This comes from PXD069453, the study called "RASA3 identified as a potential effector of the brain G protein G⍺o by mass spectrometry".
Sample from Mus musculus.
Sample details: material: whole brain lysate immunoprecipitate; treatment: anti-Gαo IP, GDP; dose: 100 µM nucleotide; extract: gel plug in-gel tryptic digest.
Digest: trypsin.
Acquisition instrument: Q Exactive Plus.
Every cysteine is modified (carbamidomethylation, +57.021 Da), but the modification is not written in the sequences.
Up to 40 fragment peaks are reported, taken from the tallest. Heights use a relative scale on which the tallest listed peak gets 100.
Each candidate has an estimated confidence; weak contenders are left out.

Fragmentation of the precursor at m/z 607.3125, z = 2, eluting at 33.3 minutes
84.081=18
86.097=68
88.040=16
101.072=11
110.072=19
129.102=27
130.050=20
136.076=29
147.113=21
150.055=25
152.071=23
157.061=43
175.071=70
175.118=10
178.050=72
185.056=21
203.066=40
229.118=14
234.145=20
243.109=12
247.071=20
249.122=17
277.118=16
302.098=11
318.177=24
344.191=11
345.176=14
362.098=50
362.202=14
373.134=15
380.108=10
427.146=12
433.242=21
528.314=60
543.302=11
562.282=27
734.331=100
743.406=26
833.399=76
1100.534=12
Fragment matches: 147.11: y1, 318.18: y3, 528.31: y5, 743.41: y7, 1100.53: y10, 229.12: b2, 129.10: y1-H2O, 84.08: immonium K-NH3, 86.10: immonium L/I, 88.04: immonium D, 101.07: immonium Q
Call: IDNQSQPLGNK
Reliability: 0.99
Competing matches: n/a
Modified residues: none
Theoretical neutral mass: 1212.6099 Da
Bonds covered: 6 of 10
Protein: Tropomodulin-1 (Tmod1, P49813)
Organism: Mus musculus